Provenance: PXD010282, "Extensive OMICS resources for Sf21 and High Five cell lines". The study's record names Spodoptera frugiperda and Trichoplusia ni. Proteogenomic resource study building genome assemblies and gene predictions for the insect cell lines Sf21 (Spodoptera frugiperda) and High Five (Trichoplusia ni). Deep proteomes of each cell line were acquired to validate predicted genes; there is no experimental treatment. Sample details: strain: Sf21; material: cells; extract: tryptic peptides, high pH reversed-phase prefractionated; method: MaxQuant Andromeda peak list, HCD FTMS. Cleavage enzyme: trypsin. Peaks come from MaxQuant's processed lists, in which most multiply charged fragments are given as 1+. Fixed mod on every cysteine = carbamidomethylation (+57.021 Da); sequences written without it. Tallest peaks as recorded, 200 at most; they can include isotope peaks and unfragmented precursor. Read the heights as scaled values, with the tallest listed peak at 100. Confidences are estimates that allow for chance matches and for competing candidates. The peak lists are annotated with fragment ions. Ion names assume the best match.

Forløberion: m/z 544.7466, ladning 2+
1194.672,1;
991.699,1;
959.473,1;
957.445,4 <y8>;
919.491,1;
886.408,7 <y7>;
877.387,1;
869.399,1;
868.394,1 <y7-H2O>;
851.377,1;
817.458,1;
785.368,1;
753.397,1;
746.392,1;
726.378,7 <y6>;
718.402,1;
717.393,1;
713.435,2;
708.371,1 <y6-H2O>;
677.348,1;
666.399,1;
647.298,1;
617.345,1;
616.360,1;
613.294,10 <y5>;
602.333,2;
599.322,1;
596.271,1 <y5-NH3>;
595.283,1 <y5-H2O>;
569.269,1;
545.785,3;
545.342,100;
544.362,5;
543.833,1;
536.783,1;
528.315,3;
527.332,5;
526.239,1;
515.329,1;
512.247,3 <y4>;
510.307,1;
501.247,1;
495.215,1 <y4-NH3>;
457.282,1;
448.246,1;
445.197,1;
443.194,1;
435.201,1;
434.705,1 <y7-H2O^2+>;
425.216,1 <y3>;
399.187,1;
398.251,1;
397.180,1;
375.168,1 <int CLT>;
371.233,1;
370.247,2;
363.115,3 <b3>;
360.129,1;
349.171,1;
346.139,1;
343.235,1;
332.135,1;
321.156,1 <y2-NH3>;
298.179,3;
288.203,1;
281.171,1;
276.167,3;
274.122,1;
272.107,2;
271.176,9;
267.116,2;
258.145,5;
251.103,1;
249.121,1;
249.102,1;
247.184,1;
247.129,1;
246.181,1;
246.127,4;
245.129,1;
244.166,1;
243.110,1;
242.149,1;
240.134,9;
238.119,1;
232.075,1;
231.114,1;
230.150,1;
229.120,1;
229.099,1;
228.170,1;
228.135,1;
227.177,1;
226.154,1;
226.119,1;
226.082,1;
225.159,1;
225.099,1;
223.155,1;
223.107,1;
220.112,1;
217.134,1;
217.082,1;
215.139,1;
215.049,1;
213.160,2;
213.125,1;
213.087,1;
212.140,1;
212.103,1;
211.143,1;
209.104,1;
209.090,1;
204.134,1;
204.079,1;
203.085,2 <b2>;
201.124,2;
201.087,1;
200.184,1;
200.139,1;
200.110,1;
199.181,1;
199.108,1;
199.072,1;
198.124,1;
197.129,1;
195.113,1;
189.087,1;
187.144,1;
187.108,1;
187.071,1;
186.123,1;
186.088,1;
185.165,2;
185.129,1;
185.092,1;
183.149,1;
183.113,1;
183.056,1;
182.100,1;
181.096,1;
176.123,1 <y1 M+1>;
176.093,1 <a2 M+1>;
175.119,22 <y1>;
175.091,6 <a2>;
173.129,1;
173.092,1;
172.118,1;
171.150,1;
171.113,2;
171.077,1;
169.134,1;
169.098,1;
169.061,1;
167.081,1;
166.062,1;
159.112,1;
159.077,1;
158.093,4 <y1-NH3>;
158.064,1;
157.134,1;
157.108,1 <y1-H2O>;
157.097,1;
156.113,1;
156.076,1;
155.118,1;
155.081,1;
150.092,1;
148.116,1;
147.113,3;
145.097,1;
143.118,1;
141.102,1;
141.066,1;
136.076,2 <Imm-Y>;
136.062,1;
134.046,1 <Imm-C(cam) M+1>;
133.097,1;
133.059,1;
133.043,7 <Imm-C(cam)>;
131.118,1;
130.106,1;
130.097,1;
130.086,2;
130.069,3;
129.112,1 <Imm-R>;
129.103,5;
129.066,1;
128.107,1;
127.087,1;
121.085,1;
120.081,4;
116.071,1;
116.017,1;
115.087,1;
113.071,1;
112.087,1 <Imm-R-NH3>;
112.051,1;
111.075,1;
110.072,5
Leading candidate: MACLTSSYR [0.99]
PTMs: only the fixed ones | Explained intensity: 24% | Precursor neutral mass: 1087.479 Da | Order taken from the database: S7-Y8